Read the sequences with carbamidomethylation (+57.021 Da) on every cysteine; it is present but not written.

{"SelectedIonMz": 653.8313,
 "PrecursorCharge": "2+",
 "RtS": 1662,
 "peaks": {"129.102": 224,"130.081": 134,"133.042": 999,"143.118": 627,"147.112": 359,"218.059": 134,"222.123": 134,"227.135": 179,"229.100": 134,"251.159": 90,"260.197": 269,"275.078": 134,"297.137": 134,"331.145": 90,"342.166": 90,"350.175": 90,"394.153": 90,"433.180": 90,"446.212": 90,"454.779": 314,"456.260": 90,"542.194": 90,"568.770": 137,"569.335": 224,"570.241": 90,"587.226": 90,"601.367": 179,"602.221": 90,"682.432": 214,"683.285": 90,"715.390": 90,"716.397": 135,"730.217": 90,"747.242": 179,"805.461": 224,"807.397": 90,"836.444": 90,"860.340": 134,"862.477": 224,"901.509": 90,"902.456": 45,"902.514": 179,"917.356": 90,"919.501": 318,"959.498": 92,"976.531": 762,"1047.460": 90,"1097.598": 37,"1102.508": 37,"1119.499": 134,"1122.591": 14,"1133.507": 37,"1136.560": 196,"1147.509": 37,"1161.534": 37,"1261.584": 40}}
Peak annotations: [(133.042, "immonium C(cam)"), (976.531, "y9"), (143.118, "a2"), (147.112, "y1"), (919.501, "y8"), (260.197, "y2"), (129.102, "y1-H2O"), (862.477, "y7"), (1136.560, "y10"), (601.367, "y5"), (568.770, "y10^2"), (959.498, "y9-NH3"), (331.145, "b3"), (433.180, "int. GFNN"), (917.356, "b9-NH3"), (1047.460, "b10"), (902.456, "y8-NH3")]
Interpretation: GLCGGFNNNILK
Estimated confidence: high
Elemental formula: C56H91N17O17S
Mass error: -1.5 ppm
Intensity explained: 52%
Cleavages seen: 7 of 11
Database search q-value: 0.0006
Protein match: F-ATPase gamma subunit (LOC101502783, A0A1S3DYS3)
Observed mass: 1305.648 Da

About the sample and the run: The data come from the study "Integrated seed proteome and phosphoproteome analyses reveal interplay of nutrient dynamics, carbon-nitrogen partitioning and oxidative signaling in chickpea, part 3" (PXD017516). Sample species: Cicer arietinum. Enzymatic digestion was performed using trypsin. MS used: TripleTOF 6600.